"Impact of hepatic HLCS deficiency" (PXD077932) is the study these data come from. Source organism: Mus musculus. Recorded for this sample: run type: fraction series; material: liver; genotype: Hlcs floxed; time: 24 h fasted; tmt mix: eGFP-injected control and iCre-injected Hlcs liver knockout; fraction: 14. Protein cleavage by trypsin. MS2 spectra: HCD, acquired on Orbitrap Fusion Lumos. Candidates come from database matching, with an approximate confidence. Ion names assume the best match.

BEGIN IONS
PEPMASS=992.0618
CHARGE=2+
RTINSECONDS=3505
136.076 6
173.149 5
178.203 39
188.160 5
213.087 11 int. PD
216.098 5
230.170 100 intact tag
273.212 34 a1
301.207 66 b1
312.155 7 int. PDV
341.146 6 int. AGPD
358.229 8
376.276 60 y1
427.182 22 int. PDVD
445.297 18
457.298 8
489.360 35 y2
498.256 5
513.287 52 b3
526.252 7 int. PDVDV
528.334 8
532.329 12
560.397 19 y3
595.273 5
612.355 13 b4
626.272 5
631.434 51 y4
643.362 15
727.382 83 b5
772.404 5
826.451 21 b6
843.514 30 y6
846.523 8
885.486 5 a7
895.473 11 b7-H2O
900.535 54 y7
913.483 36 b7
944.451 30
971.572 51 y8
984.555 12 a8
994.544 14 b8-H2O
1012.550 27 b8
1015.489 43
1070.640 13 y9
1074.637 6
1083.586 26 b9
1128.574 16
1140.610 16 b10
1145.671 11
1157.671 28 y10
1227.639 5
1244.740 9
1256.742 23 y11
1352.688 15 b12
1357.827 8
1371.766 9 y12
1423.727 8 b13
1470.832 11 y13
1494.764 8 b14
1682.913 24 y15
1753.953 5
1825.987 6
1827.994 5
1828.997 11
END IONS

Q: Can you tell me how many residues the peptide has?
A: Peptide length = 16 residues.

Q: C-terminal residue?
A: K = lysine.

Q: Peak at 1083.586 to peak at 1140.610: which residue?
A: The spacing of 57.024 matches glycine (G), whose residue mass is 57.021.

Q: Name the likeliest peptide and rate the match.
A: (tmt)-APDVDVSVAGPDAALK(tmt) [very strong]

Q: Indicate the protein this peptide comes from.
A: AHNAK nucleoprotein (Ahnak, E9Q616), residues 4837 to 4852.

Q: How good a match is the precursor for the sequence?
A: Calc. m/z 992.0618, error 0.0 ppm.

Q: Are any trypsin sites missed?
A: There are none.

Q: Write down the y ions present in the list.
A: y1, y2, y3, y4, y6, y7, y8, y9, y10, y11, y12, y13 and y15.